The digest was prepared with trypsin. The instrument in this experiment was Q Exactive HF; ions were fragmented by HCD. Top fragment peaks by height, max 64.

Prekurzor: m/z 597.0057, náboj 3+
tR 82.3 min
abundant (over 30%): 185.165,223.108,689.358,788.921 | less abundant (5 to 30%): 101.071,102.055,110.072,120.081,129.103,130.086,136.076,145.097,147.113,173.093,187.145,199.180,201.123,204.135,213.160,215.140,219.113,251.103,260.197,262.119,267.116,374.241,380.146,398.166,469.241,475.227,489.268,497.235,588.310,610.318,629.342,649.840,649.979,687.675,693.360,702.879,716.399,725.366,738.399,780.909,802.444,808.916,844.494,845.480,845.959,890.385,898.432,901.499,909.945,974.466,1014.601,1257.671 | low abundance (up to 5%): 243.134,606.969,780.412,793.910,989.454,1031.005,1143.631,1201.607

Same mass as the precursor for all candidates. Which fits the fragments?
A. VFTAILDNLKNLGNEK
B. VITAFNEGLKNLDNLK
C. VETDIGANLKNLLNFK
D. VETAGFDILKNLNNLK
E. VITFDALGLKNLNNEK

Candidate B, VITAFNEGLKNLDNLK.

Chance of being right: 90%
Labelled peaks: imm(E) = 102.055; imm(F) = 120.081; y1-H2O = 129.103; y1-NH3 = 130.086; y1 = 147.113; a2 = 185.165; b2 = 213.160; y2 = 260.197; y3 = 374.241; y4 = 489.268; y11++ = 629.342; y12++ = 702.879; y6 = 716.399; y13++ = 738.399; y14-NH3++ = 780.412; y14-NH3++ 13C = 780.909; y14++ = 788.921; y7 = 844.494; y9 = 1014.601; y10 = 1143.631; y11 = 1257.671